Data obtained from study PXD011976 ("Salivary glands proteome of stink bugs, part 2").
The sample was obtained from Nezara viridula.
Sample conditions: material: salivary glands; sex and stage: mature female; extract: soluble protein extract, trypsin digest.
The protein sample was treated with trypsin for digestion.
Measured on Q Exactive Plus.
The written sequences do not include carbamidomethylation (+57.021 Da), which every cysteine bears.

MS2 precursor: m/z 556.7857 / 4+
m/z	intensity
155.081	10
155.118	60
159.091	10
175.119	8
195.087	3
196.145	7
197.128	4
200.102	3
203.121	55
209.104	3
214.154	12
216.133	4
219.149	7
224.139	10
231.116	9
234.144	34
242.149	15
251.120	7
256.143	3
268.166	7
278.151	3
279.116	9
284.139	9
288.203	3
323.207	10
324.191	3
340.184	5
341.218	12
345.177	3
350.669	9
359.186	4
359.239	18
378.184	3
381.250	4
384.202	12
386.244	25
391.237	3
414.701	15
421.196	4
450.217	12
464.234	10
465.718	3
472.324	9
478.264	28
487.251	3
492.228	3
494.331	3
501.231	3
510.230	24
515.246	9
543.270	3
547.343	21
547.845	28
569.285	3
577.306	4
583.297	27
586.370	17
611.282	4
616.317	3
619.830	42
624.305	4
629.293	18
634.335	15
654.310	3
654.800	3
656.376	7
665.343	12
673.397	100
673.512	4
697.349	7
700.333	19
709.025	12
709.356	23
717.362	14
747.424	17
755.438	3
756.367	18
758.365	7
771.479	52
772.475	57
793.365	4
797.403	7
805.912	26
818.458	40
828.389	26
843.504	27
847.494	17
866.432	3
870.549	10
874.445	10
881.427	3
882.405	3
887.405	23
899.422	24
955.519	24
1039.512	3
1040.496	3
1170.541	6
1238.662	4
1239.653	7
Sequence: VMFVHGSIDPWHALGITESK (0.99)
Modified residues: none
Elemental formula: C102H154N26O28S
Theoretical neutral mass: 2223.1147 Da
Explained intensity: 35%
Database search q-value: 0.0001
Protein's organism: Nezara viridula
Measured neutral mass: 2223.114 Da
Peak identities: imm W at 159.091, a2 at 203.121, y2-H2O at 216.133, b2 at 231.116, y2 at 234.144, internal ALG at 242.149, y3-H2O at 345.177, b3 at 378.184, internal FVH at 384.202, internal PWH at 421.196, y4 at 464.234, y9^2 at 478.264, internal MFVH at 515.246, y16^3 at 583.297, y17^3 at 616.317, y11^2 at 619.830, y6 at 634.335, y18^3 at 665.343, y19^3 at 709.025, y19^3 isotope at 709.356, y7 at 747.424, b7 at 758.365, y15-NH3^2 at 797.403, y15^2 at 805.912, y8 at 818.458, y16^2 at 874.445, y9 at 955.519, b19^2 at 1039.512, y11 at 1238.662